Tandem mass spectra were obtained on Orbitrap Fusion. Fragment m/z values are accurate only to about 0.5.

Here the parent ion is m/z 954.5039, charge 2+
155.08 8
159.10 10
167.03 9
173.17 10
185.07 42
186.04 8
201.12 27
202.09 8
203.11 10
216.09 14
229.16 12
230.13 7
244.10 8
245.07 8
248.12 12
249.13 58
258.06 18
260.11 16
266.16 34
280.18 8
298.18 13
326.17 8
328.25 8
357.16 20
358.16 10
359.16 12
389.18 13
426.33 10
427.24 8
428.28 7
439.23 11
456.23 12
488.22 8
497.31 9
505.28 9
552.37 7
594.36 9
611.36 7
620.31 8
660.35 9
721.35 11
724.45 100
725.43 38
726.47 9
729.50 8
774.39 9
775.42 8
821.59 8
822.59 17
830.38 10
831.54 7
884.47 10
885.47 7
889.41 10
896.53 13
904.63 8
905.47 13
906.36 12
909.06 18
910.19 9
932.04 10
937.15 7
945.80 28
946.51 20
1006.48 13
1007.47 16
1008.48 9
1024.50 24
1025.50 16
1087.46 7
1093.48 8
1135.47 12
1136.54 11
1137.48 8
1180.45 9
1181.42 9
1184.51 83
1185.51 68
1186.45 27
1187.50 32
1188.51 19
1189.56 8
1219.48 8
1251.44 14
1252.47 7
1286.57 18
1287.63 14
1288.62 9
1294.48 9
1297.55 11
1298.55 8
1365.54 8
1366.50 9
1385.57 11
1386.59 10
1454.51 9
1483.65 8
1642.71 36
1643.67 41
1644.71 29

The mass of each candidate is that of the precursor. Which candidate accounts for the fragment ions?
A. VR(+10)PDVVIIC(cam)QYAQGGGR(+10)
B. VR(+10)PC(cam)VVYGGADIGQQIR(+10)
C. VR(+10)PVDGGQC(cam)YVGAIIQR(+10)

Option: B; peptide: VR(+10)PC(cam)VVYGGADIGQQIR(+10). How many b and y ions does each candidate match? 6 for A, 20 for B and 7 for C.

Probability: 0.99
Peaks accounted for:
167.03  y1-H2O
185.07  y1
248.12  b2-H2O
249.13  b2-NH3
266.16  b2
280.18  y2-H2O
298.18  y2
426.33  y3
505.28  b4-H2O
611.36  y5
721.35  b6
724.45  y6
725.43  y6 13C
884.47  b7
1006.48  y10-H2O
1007.47  y10-NH3
1008.48  y10-NH3 13C
1024.50  y10
1025.50  y10 13C
1184.51  b11
1185.51  b11 13C
1187.50  y11
1188.51  y11 13C
1286.57  y12
1287.63  y12 13C
1297.55  b12
1298.55  b12 13C
1385.57  y13
1386.59  y13 13C
1642.71  y15
1643.67  y15 13C